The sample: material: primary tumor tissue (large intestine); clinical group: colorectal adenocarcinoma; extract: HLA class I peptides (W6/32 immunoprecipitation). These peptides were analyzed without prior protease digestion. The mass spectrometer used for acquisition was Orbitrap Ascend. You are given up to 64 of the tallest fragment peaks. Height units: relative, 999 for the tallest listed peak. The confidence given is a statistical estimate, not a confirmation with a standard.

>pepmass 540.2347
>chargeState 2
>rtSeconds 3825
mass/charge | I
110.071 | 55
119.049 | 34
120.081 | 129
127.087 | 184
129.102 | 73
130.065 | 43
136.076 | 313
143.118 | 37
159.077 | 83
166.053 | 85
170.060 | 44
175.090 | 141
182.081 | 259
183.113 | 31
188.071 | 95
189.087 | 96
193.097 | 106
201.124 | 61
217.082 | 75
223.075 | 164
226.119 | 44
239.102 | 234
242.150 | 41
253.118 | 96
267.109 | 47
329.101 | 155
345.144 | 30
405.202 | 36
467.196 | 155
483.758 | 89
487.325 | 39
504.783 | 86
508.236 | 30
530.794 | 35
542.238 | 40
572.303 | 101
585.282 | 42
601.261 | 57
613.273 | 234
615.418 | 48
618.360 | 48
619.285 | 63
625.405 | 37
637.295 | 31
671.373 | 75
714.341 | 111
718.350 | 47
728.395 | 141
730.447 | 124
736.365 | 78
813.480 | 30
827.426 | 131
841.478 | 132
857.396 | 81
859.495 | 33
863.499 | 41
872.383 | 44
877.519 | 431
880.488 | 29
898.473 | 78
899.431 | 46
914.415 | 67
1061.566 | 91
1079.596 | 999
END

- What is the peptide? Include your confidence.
  HEFQAPFGM[Oxidation]
Chance of being right: 99%

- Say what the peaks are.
  110.071	imm. H
120.081	imm. F
159.077	y2-CH4SO
166.053	y1
223.075	y2
267.109	b2
467.196	y4
508.236	parent-CH4SO++
542.238	b4
585.282	a5
613.273	b5
857.396	b7
914.415	b8

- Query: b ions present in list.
  b2, b4, b5, b7 and b8.